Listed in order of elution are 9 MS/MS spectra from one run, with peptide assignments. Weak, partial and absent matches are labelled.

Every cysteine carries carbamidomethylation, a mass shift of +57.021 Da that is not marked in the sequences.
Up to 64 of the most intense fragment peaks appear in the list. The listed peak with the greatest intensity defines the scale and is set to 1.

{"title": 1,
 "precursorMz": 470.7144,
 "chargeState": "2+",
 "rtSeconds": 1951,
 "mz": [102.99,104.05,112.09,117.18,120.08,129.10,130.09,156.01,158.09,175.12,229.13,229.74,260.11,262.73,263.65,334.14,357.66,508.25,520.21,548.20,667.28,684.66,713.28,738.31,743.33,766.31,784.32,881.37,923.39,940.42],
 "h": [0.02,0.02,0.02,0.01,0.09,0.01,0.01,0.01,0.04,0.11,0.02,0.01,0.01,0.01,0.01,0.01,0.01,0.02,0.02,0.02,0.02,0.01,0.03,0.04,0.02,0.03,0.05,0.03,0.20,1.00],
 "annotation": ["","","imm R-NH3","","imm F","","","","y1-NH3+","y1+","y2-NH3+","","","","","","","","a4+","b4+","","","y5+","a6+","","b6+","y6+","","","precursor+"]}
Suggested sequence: RACCFAR (confidence 85%) / something unlisted (confidence 15%)
Modifications: only the fixed ones; Error: -2.6 ppm; Bonds covered: 4 of 6; Taxon: Mus musculus; Observed mass: 939.414 Da

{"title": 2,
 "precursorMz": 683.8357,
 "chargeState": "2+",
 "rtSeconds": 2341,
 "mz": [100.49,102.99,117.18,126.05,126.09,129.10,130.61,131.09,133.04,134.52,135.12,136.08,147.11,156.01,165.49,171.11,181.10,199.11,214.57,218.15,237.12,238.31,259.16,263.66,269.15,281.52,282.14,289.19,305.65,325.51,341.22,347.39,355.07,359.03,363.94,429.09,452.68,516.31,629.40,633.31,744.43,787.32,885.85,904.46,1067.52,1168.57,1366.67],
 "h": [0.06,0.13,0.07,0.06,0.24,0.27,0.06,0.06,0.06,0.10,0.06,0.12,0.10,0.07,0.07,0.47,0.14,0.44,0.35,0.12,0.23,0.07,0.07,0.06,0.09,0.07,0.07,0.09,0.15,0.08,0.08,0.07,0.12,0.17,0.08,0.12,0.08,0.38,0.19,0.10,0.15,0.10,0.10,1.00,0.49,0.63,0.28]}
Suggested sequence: unassigned
Observed mass: 1365.657 Da

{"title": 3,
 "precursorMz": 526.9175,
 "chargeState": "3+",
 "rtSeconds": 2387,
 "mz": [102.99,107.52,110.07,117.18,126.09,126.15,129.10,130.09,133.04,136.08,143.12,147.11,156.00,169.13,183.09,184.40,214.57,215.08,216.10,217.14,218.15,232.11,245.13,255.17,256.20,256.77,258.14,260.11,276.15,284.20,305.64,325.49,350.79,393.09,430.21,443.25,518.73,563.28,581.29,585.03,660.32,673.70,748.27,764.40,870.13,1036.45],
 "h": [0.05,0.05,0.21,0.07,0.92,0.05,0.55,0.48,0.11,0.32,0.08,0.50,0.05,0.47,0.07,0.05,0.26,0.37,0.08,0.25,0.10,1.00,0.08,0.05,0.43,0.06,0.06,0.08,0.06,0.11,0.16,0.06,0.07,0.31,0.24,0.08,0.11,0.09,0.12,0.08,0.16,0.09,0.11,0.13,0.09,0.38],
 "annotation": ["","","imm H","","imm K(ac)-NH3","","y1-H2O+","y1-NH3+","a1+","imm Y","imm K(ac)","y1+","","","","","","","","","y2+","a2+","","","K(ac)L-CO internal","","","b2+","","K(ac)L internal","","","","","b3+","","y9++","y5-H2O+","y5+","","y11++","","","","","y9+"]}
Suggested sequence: CVK(ac)LCTGHEYAAK (confidence 90%)
Modifications: acetylation on K3; Error: -1.5 ppm; Bonds covered: 6 of 12; Taxon: Mus musculus; Observed mass: 1577.731 Da

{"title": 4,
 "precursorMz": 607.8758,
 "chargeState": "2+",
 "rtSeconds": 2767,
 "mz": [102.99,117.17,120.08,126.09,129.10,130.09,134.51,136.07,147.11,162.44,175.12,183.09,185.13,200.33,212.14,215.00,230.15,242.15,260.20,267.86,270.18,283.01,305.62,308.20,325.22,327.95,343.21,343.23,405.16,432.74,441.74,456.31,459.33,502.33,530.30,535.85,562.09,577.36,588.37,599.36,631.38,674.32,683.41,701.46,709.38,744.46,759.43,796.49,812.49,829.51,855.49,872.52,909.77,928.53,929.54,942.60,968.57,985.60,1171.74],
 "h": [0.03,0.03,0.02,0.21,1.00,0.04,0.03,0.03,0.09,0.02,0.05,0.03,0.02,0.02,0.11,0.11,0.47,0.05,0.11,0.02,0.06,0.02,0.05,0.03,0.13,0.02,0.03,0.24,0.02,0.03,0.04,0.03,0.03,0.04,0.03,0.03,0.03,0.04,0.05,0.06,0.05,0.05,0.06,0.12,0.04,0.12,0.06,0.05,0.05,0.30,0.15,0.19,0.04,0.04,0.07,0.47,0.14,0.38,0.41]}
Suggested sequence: unassigned
Observed mass: 1213.737 Da

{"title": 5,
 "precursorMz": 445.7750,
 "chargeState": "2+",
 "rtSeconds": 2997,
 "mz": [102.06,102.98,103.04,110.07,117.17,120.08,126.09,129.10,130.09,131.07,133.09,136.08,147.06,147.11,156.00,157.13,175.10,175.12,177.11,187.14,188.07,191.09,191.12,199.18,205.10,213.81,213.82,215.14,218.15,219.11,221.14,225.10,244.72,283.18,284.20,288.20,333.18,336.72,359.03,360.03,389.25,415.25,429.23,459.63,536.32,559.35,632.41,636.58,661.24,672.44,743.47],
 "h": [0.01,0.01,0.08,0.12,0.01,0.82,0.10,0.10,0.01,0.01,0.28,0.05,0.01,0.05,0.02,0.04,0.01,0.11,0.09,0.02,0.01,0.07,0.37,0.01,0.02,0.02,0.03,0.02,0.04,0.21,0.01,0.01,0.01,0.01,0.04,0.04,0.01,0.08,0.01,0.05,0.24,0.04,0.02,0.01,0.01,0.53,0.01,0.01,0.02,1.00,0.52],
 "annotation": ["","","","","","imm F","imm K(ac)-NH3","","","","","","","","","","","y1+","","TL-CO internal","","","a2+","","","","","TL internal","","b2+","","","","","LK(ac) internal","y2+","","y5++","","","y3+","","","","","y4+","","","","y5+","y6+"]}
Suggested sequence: FALK(ac)TLR (confidence 95%)
Modifications: acetylation on K4; Error: -3.5 ppm; Bonds covered: 6 of 6; Taxon: Mus musculus; Observed mass: 889.535 Da

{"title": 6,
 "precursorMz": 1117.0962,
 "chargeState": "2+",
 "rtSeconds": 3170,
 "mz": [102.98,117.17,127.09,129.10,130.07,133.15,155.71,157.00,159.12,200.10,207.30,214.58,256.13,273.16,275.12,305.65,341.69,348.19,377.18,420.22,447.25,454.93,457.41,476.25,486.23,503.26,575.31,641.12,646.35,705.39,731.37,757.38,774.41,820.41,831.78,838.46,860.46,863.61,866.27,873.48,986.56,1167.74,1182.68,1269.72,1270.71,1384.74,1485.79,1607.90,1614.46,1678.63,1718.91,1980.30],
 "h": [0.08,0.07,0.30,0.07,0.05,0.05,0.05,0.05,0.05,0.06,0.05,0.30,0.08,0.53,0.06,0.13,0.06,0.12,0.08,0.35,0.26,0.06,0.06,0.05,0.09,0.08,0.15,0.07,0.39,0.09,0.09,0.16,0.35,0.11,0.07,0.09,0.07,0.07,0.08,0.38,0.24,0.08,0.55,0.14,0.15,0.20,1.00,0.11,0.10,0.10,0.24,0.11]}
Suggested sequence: none found
Observed mass: 2232.178 Da

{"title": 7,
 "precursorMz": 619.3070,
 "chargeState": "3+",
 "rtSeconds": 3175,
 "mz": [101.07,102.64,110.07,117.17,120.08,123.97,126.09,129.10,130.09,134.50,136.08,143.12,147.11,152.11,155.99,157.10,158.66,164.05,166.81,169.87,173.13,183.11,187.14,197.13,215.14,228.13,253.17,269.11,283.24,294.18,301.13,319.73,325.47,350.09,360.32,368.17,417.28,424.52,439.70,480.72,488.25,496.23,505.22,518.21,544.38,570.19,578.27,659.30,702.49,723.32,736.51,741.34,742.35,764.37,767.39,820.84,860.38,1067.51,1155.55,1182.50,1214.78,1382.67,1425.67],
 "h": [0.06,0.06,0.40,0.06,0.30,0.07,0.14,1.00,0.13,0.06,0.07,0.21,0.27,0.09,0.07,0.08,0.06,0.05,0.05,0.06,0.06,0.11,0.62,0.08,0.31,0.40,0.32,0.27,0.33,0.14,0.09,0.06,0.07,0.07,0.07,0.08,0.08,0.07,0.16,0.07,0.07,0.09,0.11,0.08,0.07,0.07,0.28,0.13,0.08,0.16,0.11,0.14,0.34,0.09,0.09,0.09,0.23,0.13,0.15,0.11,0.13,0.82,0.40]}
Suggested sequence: unidentified
Observed mass: 1854.899 Da

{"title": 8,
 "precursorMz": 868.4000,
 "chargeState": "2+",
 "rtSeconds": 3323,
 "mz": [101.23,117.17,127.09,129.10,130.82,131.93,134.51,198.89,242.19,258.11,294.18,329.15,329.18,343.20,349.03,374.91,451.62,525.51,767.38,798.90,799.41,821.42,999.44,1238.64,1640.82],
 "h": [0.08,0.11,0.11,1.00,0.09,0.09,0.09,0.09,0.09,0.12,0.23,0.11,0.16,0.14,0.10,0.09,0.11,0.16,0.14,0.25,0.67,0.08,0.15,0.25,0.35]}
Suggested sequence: no peptide assigned
Observed mass: 1734.785 Da

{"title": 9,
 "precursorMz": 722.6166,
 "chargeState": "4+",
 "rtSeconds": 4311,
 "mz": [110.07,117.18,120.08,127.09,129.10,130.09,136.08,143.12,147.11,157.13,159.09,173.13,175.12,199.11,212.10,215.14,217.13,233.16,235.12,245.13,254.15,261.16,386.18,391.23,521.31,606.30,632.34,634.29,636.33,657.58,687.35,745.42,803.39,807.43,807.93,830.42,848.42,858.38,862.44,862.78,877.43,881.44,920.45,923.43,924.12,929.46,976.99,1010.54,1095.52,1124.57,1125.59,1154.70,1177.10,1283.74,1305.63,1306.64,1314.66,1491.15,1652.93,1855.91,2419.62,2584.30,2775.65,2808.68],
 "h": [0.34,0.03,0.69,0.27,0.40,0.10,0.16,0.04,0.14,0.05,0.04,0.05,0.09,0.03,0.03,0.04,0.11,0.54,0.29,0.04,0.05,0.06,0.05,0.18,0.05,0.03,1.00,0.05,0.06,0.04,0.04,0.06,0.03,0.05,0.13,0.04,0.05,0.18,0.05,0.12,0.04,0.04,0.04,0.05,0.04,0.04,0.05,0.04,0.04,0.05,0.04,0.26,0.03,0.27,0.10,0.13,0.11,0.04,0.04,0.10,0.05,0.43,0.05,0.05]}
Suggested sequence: no peptide assigned
Observed mass: 2886.437 Da

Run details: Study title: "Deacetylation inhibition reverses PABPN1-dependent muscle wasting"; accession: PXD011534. The sample was taken from Mus musculus. Protease: trypsin. Acquisition was done on Q Exactive.